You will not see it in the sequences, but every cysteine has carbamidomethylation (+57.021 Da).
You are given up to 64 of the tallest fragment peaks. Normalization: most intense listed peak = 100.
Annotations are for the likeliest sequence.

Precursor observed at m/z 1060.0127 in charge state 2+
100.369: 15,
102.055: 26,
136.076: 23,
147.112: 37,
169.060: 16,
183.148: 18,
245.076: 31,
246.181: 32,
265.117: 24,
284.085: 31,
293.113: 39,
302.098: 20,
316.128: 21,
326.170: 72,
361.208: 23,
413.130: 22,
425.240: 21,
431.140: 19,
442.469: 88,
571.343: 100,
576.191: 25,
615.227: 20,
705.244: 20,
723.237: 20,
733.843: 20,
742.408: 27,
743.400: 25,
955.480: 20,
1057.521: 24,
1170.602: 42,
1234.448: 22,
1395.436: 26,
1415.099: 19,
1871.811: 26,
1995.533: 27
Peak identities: y1 at 147.11, y2 at 246.18, y3 at 361.21, y5 at 571.34, y7 at 742.41, y9 at 1057.52, y10 at 1170.60, b3 at 302.10, b4 at 431.14, b2-H2O at 169.06, b3-H2O at 284.09, b4-H2O at 413.13, b5-H2O at 576.19, a1 at 102.06, internal DE at 245.08, internal EY-CO at 265.12, internal EY at 293.11, internal WE at 316.13, internal PID at 326.17, internal PIDV at 425.24, imm(Y) at 136.08
Putative peptide: EGDEYEILIWEGNPIDVK
Posterior probability: 99%
Modifications: none | Elemental formula: C96H143N21O33 | Calculated monoisotopic mass: 2118.0157 Da | Matched intensity: 65% | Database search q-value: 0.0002 | Protein: Elongation factor P (efp, A0AA87NMJ5) | Residues: 107-124 | Measured neutral mass: 2118.011 Da | Residues whose order the peaks leave open: E1-D3, Y5-L8, W10-E11, G12-N13, P14-I15

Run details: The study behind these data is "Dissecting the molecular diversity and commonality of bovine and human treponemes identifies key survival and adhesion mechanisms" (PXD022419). Sample conditions: material: cell pellet. Enzyme: trypsin. Instrument: Q Exactive.